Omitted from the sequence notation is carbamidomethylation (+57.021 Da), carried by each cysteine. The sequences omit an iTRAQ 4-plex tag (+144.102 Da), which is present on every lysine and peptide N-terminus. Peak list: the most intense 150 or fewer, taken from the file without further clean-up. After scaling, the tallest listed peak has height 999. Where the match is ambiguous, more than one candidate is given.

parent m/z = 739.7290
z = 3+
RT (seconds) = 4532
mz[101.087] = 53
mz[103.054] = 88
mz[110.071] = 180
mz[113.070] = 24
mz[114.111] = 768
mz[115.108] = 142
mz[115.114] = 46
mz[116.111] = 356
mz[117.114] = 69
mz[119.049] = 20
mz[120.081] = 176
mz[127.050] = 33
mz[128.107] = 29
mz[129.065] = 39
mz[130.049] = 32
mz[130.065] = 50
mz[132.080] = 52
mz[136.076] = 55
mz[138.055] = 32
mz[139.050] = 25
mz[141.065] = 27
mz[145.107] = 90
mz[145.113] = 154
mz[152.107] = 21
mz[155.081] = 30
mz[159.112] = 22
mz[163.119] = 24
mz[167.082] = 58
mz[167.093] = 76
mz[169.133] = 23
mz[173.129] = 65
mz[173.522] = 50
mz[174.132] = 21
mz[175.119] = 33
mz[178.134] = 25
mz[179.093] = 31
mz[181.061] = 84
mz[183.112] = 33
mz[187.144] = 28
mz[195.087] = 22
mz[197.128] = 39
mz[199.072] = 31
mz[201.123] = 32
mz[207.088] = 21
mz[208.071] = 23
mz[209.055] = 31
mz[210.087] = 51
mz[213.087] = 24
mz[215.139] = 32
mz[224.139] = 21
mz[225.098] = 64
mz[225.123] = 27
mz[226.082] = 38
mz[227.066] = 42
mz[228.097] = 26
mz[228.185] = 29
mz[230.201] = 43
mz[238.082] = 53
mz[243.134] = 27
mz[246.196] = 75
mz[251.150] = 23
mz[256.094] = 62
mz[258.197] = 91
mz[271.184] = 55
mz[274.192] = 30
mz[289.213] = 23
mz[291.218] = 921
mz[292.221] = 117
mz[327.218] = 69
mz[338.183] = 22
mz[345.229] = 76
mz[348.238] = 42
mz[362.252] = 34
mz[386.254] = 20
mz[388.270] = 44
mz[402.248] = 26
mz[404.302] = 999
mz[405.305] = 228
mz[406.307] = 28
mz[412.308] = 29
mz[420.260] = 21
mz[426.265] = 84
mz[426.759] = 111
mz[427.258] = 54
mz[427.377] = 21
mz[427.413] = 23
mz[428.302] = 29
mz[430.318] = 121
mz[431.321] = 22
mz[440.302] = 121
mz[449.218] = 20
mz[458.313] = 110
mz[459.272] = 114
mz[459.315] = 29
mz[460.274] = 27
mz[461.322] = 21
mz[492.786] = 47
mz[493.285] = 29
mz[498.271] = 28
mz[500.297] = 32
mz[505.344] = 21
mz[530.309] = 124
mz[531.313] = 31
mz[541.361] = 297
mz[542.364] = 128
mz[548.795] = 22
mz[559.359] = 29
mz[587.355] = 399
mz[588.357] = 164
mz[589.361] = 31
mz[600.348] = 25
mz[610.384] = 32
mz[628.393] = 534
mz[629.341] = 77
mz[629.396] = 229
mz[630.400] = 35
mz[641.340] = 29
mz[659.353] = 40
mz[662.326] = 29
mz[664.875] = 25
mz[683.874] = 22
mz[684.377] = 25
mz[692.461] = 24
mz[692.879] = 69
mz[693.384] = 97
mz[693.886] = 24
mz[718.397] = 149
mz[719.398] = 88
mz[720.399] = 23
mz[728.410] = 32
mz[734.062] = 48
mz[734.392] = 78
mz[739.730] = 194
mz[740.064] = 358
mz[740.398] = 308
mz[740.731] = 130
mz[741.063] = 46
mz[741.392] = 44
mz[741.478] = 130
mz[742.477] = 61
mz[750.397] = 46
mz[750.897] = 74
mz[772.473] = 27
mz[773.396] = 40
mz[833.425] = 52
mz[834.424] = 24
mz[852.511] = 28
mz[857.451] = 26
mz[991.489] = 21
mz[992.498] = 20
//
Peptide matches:
- ISIEMN[+0.9840]GTLEDQLSHLK [98%]
PTMs: deamidation on N6
Theoretical neutral mass: 2216.1602 Da
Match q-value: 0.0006
Source protein: Alpha-actinin-4 (ACTN4, O43707)
Protein's organism: Homo sapiens
What each peak is:
imm H: 110.071
reporter ion: 114.111
reporter ion: 115.108
reporter ion: 115.114
reporter ion: 116.111
reporter ion: 117.114
int SI-CO: 173.129
int SI-CO iso1: 174.132
int SI-H2O: 183.112
int TL-CO: 187.144
int TL-H2O: 197.128
int SI: 201.123
int SH-H2O: 207.088
int TL: 215.139
int SH: 225.098
int IE-H2O: 225.123
a1: 230.201
int IE: 243.134
int HL: 251.150
b1: 258.197
y3++: 271.184
y1-NH3: 274.192
y1: 291.218
y1 iso1: 292.221
b2-H2O: 327.218
int LSH: 338.183
b2: 345.229
y2: 404.302
y2 iso1: 405.305
y2 iso2: 406.307
y6-H2O++: 426.265
y6-NH3++: 426.759
y6-NH3++ iso1: 427.258
a3: 430.318
a3 iso1: 431.321
b3-H2O: 440.302
b3: 458.313
b3 iso1: 459.315
y7++: 492.786
y7++ iso1: 493.285
y3: 541.361
y3 iso1: 542.364
y8-NH3++: 548.795
a4: 559.359
b4: 587.355
b4 iso1: 588.357
b4 iso2: 589.361
y4-H2O: 610.384
y4: 628.393
y4 iso1: 629.396
y4 iso2: 630.400
y11-H2O++: 683.874
y11-NH3++: 684.377
y11++: 692.879
y11++ iso1: 693.384
y11++ iso2: 693.886
b5: 718.397
b5 iso1: 719.398
b5 iso2: 720.399
prec-NH3+++: 734.062
prec-NH3+++ iso1: 734.392
prec+++: 739.730
prec+++ iso1: 740.064
prec+++ iso2: 740.398
prec+++ iso3: 740.731
y5: 741.478
y5 iso1: 742.477
y12++: 750.397
y12++ iso1: 750.897
b6: 833.425
b6 iso1: 834.424
y6-NH3: 852.511
b8: 991.489
b8 iso1: 992.498

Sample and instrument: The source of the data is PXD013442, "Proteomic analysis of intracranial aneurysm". organism=Homo sapiens. Experimental condition: material: brain vessel tissue; groups in itraq mix: control and three intracranial aneurysm subgroups (pooled). The digestion used trypsin. Spectra were acquired by HCD fragmentation; the instrument was LTQ Orbitrap.